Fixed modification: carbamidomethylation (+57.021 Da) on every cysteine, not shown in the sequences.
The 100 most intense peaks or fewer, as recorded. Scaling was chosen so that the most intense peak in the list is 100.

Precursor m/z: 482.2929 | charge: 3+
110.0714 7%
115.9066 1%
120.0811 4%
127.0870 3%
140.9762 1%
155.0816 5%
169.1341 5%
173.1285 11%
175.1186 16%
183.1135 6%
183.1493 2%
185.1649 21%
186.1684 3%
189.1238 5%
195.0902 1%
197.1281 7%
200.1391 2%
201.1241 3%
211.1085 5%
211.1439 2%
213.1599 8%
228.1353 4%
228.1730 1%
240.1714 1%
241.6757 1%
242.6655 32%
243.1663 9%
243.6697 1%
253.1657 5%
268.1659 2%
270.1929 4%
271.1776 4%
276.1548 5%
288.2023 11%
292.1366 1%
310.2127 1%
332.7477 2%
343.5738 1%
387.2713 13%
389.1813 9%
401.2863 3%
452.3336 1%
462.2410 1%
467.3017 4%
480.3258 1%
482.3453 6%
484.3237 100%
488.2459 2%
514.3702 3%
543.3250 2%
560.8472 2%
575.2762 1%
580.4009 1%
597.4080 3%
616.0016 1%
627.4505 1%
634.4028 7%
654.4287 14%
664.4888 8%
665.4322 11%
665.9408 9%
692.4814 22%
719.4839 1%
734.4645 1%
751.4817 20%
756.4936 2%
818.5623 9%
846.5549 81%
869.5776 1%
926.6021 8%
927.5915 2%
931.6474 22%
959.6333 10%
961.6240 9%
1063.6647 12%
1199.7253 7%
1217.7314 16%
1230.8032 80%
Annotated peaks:
immonium H 110.0714
y1 175.1186
a2 200.1391
b2-17 211.1085
b2 228.1353
y2-18 270.1929
y2-17 271.1776
y2 288.2023
y3 401.2863
y4 514.3702
y10^2+ 560.8472
y5 627.4505
y6 756.4936
y7 869.5776
y8 926.6021
y9 1063.6647
y11-18 1199.7253
y11 1217.7314
Best match: LNPGHGLELLLIR, probability 0.99
Modifications: none; Molecular formula: C66H113N19O17; Bonds covered: 11 of 12; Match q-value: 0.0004; Neutral mass: 1443.857 Da

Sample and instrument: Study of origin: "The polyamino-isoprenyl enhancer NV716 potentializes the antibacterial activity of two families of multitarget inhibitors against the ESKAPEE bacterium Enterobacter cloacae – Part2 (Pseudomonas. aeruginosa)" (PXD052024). In terms of species, the sample is from Pseudomonas aeruginosa BWHPSA046. Sample details: strain: PAO1; material: total cell lysate; extract: streptavidin enrichment of desthiobiotin-clicked proteins. The digest was prepared with trypsin. Acquisition was done on Q Exactive Plus. Fragment peaks have been charge-reduced to 1+ wherever their charge could be determined.